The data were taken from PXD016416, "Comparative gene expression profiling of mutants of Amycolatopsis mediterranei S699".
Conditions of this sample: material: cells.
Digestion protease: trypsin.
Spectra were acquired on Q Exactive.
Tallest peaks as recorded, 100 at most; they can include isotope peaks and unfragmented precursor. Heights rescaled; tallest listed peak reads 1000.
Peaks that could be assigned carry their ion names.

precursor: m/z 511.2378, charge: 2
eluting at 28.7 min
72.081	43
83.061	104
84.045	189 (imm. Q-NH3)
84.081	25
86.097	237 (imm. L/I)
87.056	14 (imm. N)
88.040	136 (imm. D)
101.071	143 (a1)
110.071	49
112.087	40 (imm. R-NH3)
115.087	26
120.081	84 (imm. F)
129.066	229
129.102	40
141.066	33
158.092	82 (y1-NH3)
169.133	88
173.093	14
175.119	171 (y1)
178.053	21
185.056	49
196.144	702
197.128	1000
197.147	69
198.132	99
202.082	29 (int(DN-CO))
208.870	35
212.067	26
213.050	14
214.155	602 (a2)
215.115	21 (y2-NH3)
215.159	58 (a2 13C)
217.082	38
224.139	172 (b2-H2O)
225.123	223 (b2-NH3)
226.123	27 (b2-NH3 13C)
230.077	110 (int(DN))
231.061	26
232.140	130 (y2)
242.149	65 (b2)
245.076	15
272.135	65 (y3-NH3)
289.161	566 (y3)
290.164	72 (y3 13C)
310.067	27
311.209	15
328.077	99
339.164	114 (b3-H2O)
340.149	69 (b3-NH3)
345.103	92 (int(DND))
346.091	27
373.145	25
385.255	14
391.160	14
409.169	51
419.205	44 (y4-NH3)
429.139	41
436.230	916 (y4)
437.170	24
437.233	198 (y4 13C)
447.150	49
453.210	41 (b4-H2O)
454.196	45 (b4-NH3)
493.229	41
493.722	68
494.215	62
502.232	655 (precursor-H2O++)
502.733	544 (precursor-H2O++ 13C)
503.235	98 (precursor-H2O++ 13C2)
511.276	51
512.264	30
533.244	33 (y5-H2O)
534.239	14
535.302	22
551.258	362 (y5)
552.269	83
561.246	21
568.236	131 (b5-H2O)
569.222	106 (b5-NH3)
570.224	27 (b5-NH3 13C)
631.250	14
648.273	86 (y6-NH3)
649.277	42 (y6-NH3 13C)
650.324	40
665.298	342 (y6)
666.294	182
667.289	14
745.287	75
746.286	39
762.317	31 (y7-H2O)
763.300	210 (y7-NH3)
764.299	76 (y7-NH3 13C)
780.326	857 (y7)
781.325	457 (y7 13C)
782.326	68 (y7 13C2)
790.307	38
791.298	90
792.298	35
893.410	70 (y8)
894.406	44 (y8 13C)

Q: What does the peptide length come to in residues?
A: 9 residues in total.

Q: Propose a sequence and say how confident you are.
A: QIDNDFGGR - 0.99

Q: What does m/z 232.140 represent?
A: The peak at m/z 232.140 is the ion y2, which here means the last 2 residues (GR), charge 1+.

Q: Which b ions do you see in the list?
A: b2.